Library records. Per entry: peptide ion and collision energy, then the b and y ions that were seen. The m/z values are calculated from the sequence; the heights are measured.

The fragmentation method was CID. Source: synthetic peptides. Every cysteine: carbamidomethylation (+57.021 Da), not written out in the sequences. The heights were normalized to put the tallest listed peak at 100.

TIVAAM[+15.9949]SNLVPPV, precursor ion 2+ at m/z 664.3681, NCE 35
215.139	8	y2
312.192	74	y3
314.207	1	b3
385.245	17	b4
411.260	1	y4
456.282	1	b5
524.344	1	y5
603.317	2	b6
638.387	2	y6
690.349	1	b7
725.419	1	y7
804.392	1	b8
872.455	2	y8
917.476	2	b9
943.492	1	y9
1014.529	1	y10
1016.544	100	b10
1113.597	2	y11
1210.650	1	b12

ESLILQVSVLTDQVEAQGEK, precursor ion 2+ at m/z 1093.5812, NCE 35
330.166	1	b3
333.177	5	y3
443.250	4	b4
461.235	6	y4
532.273	12	y5
556.334	3	b5
609.304	2	y11²⁺
661.315	23	y6
684.393	6	b6
702.354	1	y13²⁺
751.888	1	y14²⁺
760.384	13	y7
783.461	16	b7
815.918	1	y15²⁺
870.493	12	b8
872.460	6	y16²⁺
888.442	14	y8
929.002	2	y17²⁺
969.562	19	b9
985.544	4	y18²⁺
1003.469	36	y9
1029.060	3	y19²⁺
1082.646	12	b10
1104.517	67	y10
1183.693	10	b11
1217.601	100	y11
1298.720	7	b12
1316.669	29	y12
1403.701	83	y13
1426.779	5	b13
1502.770	27	y14
1525.847	19	b14
1630.828	21	y15
1654.890	13	b15
1725.927	8	b16
1743.912	14	y16
1853.985	12	b17
1856.996	1	y17
1911.007	1	b18

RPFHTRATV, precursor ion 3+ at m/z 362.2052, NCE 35
110.071	15	imm(H)
118.086	10	y1
127.584	1	b2²⁺
201.118	1	b3²⁺
219.134	5	y2
254.161	54	b2
269.648	68	b4²⁺
274.164	4	y5²⁺
320.172	7	b5²⁺
342.693	34	y6²⁺
398.222	14	b6²⁺
401.230	49	b3
416.227	31	y7²⁺
433.741	9	b7²⁺
446.272	18	y4
464.754	6	y8²⁺
484.265	86	b8²⁺
538.288	4	b4
547.320	100	y5
639.336	1	b5
684.379	3	y6
831.447	1	y7
928.500	1	y8

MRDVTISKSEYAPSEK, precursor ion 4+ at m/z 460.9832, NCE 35
138.581	1	y2²⁺
147.113	1	y1
182.097	1	y3²⁺
202.092	1	b3²⁺
230.624	24	y4²⁺
251.626	2	b4²⁺
266.142	2	y5²⁺
276.155	3	y2
288.149	10	b2
302.150	17	b5²⁺
311.173	1	b8³⁺
340.183	1	b9³⁺
346.842	1	y9³⁺
347.674	1	y6²⁺
358.692	6	b6²⁺
363.187	5	y3
383.197	1	b10³⁺
402.208	1	b7²⁺
403.176	2	b3
412.195	1	y7²⁺
413.547	15	y11³⁺
437.552	6	b11³⁺
447.230	13	y12³⁺
455.711	1	y8²⁺
460.240	1	y4
461.231	1	b12³⁺
466.255	1	b8²⁺
480.252	1	y13³⁺
493.582	1	b13³⁺
502.244	9	b4
518.595	1	y14³⁺
519.759	2	y9²⁺
522.592	1	b14³⁺
531.277	3	y5
563.275	29	y10²⁺
565.607	1	b15³⁺
570.628	4	y15³⁺
574.292	13	b10²⁺
603.292	10	b5
619.817	48	y11²⁺
655.824	100	b11²⁺
670.341	11	y12²⁺
691.343	32	b12²⁺
694.341	1	y6
716.376	4	b6
719.875	1	y13²⁺
777.388	1	y14²⁺
783.385	1	b14²⁺
803.408	1	b7
823.383	1	y7
847.906	1	b15²⁺
910.415	1	y8
931.503	1	b8

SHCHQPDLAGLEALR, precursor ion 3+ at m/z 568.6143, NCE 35
175.119	1	y1
180.124	1	y3²⁺
225.098	6	b2
261.598	1	b4²⁺
288.203	2	y2
301.187	1	y5²⁺
325.627	10	b5²⁺
329.698	1	y6²⁺
359.240	11	y3
365.216	2	y7²⁺
374.153	2	b6²⁺
385.129	2	b3
431.667	36	b7²⁺
479.272	9	y9²⁺
488.209	89	b8²⁺
488.283	89	y4
522.188	9	b4
523.727	100	b9²⁺
527.798	38	y10²⁺
552.238	31	b10²⁺
601.367	14	y5
608.780	25	b11²⁺
650.246	25	b5
658.388	78	y6
660.357	4	y12²⁺
673.301	14	b12²⁺
708.820	8	b13²⁺
729.425	43	y7
740.372	28	y13²⁺
747.299	2	b6
765.362	5	b14²⁺
842.509	16	y8
862.326	3	b7
957.536	2	y9
975.410	3	b8
1046.447	1	b9
1054.589	9	y10
1103.469	1	b10
1182.648	1	y11
1216.553	1	b11

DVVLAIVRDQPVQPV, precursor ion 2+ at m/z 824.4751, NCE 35
314.171	2	b3
343.198	8	y3
427.255	2	b4
433.777	1	b8²⁺
442.266	1	y4
469.756	1	y8²⁺
491.290	1	b9²⁺
498.292	6	b5
539.319	60	y5
555.319	2	b10²⁺
603.846	4	b11²⁺
611.351	9	y11²⁺
611.376	9	b6
653.380	12	b12²⁺
667.377	6	y6
710.445	11	b7
717.409	31	b13²⁺
717.427	31	y13²⁺
765.936	9	b14²⁺
766.962	4	y14²⁺
782.404	5	y7
866.546	10	b8
938.505	13	y8
981.573	7	b9
1037.574	7	y9
1109.631	100	b10
1150.658	4	y10
1206.684	1	b11
1221.695	2	y11
1305.753	26	b12
1334.779	1	y12
1433.811	66	b13
1433.848	66	y13
1532.916	1	y14

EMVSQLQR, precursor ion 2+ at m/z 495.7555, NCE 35
175.119	41	y1
261.090	47	b2
303.178	18	y2
316.180	4	y5²⁺
360.159	63	b3
365.714	16	y6²⁺
416.262	13	y3
431.234	14	y7²⁺
447.191	22	b4
544.320	6	y4
575.249	4	b5
631.352	45	y5
688.333	10	b6
730.421	100	y6
816.392	26	b7
861.461	7	y7